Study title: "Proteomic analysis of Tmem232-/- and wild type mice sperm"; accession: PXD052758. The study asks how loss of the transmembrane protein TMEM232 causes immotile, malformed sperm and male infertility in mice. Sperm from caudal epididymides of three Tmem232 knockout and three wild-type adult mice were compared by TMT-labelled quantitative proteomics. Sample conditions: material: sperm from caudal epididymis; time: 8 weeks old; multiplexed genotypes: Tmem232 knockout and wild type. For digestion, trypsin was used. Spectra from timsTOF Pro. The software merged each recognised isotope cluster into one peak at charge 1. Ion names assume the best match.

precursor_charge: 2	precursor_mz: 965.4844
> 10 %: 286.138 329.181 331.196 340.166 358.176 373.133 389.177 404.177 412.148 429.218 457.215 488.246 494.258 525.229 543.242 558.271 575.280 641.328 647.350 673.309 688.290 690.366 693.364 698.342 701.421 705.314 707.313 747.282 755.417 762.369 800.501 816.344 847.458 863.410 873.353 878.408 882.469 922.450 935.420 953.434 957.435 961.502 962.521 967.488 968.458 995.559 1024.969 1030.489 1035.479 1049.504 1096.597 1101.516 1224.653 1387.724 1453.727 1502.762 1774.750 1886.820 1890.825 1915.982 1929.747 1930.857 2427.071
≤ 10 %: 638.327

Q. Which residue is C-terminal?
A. K (lysine).

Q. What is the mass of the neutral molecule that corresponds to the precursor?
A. With 1.00728 as the proton mass, (m/z − 1.00728) × 2 = 1928.954 Da.

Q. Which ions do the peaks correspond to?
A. 331.196: y3 | 494.258: y4 | 641.328: y5 | 882.469: y7 | 995.559: y8 | 1096.597: y9 | 1224.653: y10 | 1387.724: y11 | 1502.762: y12 | 286.138: b3 | 543.242: b6 | 935.420: b9 | 525.229: b6-H2O | 688.290: b7-H2O | 816.344: b8-H2O | 1030.489: b10-H2O | 373.133: internal DAAD

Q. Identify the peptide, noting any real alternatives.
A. GIDAADYQTIQIFYPSK (prob. 99%)

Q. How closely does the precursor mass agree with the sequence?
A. Theory gives m/z 965.4833; the error is then +1.2 ppm.